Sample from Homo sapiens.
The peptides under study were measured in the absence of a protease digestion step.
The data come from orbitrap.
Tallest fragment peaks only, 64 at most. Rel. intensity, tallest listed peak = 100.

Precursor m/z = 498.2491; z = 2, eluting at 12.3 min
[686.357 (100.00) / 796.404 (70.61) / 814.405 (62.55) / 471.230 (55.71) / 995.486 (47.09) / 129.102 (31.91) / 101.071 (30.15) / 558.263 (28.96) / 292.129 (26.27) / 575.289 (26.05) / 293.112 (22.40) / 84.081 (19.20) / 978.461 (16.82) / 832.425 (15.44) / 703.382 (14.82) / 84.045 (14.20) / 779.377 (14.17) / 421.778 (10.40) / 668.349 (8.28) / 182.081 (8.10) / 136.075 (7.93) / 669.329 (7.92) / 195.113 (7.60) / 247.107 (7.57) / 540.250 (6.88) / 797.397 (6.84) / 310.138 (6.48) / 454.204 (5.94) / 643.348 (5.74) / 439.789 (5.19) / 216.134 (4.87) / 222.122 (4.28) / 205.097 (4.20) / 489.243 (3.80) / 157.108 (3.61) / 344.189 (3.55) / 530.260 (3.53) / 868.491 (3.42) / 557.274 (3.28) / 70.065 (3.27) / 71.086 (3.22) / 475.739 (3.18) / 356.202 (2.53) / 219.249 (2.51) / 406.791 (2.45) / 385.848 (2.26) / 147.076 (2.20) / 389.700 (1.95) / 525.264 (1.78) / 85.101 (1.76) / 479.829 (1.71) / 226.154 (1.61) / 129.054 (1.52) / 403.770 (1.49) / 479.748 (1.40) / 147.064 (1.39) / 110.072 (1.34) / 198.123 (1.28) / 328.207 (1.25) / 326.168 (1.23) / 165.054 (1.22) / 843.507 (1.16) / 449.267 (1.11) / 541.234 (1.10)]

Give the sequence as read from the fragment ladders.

The precursor's neutral mass is 994.484 Da, given m/z 498.2491 and charge 2+.

y series, read from the C-terminus, beginning at water plus a proton (19.018):
y1 182.081: +163.063 = Y
y2 310.138: +128.057 = Q
y4 525.264: +215.126 = tentatively K + S, order unknown
End of the y ladder to MH+: 470.23 = a stretch of undetermined residues

For the b series, read from the N-terminus and start from a proton (1.007):
b? 356.202: +355.195 = a stretch of undetermined residues
b? 471.230: +115.028 = D
b? 558.263: +87.033 = S
b? 686.357: +128.094 = K
b? 814.405: +128.048 = Q
End of the b ladder to MH+ - H2O: 163.08 = Y

Result: (355.195 Da)DSKQY, incomplete where a mass is shown.

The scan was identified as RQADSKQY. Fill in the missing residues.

Gap 355.195 -> RQA (355.197)
Peptide mass: 994.483 Da (calculated).

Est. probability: 99%
Fragment matches: b6 686.357; b7-H2O 796.404; b7 814.405; b4 471.230; precursor 995.486; imm. Q 101.071; b5 558.263; y2-H2O 292.129; y2-NH3 293.112; imm. K-NH3 84.081; imm. Q-NH3 84.045; b6-H2O 668.349; y1 182.081; imm. Y 136.075; b6-NH3 669.329; b5-H2O 540.250; b7-NH3 797.397; y2 310.138; b4-NH3 454.204; int. SK 216.134; precursor-H2O++ 489.243; int. SKQ 344.189; b3 356.202; y4 525.264; int. SK-H2O 198.123; a3 328.207; b5-NH3 541.234